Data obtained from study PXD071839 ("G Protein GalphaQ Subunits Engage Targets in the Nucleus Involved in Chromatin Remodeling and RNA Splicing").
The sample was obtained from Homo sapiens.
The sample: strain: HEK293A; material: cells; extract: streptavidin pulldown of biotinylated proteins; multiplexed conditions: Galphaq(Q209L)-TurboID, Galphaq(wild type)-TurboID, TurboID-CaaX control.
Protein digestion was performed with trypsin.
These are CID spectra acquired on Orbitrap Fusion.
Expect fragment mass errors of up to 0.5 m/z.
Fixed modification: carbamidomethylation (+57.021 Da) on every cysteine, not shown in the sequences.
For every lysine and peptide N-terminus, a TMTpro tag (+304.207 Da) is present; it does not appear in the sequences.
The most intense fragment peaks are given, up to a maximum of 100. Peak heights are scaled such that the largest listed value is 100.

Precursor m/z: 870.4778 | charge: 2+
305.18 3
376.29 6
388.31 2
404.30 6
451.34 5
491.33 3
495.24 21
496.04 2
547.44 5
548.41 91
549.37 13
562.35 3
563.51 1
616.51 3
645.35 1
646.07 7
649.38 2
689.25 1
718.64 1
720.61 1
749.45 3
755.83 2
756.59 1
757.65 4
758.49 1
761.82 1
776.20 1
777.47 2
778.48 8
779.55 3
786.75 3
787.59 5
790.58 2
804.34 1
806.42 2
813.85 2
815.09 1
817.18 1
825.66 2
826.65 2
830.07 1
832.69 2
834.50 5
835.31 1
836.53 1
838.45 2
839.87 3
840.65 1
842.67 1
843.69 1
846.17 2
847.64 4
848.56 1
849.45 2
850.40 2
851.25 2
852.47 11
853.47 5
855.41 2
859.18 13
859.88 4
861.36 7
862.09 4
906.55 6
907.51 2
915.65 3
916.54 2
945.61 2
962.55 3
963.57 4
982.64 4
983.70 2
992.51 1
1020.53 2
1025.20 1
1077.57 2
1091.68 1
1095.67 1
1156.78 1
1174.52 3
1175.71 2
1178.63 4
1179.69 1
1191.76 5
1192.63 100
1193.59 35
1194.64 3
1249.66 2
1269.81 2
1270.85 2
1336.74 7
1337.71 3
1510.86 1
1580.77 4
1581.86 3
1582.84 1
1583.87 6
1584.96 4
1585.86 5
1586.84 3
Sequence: VSASEQGGGDPK, 0.99
Modifications: only the fixed ones | Chemical formula: C61[13C]14H124N16[15N]4O26 | Error: +3.7 ppm | Backbone bonds with an ion: 11 of 11 | Taxon: Homo sapiens | Order taken from the database: none
What each peak is:
451.34: y1
548.41: y2
777.47: y5
834.50: y6
962.55: y7
1178.63: y9
1336.74: y11
404.30: b1
491.33: b2
562.35: b3
649.38: b4
778.48: b5
906.55: b6
963.57: b7
1020.53: b8
1077.57: b9
1192.63: b10
1174.52: b10-H2O
376.29: a1
549.37: y2 isotope
563.51: b3 isotope
779.55: b5 isotope
835.31: y6 isotope
907.51: b6 isotope
1179.69: y9 isotope
1193.59: b10 isotope
1337.71: y11 isotope